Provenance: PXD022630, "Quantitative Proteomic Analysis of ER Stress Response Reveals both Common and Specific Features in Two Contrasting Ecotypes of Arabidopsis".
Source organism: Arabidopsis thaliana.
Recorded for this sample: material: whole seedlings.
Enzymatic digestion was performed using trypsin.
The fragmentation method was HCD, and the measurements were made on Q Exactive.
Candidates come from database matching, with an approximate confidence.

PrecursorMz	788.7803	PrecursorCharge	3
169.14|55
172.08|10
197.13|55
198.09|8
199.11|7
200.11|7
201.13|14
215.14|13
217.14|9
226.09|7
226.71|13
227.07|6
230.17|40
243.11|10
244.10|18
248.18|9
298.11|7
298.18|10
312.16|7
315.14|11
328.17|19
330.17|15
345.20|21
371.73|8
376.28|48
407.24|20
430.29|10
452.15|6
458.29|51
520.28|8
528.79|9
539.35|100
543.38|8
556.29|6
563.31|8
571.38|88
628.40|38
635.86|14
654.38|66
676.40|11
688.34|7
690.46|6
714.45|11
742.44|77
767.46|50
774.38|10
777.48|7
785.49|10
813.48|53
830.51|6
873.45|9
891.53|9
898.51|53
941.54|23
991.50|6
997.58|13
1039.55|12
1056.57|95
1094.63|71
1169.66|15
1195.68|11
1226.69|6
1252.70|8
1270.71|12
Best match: (+229.16)-DLIGNAQDITPVMLDYK(+229.16) (confident, 99%)
Modifications: a TMT 6/10/11-plex tag on the N-terminus and a TMT 6/10/11-plex tag on K17
Monoisotopic mass: 2363.2812 Da
Bond coverage: 16 of 16
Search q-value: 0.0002
Stretches of unproven order: none
Peak identities: y(1) 376.28, y(2) 539.35, y(3) 654.38, y(4) 767.46, y(5) 898.51, y(6) 997.58, y(7) 1094.63, y(8) 1195.68, b(1) 345.20, b(2) 458.29, b(3) 571.38, b(4) 628.40, b(5) 742.44, b(6) 813.48, b(7) 941.54, b(8) 1056.57, b(9) 1169.66, b(10) 1270.71, b(8)-NH3 1039.55, b(10)-H2O 1252.70, a(2) 430.29, a(3) 543.38, a(5) 714.45, a(6) 785.49, internal PV-CO 169.14, internal GN 172.08, internal PV 197.13, internal TP 199.11, internal AQ 200.11, internal IT 215.14, internal GNA 243.11, internal QD 244.10, internal TPV 298.18, internal DIT-H2O 312.16, internal AQD 315.14, internal PVM 328.17, internal DIT 330.17, internal PVMLD 556.29, cleaved tag 230.17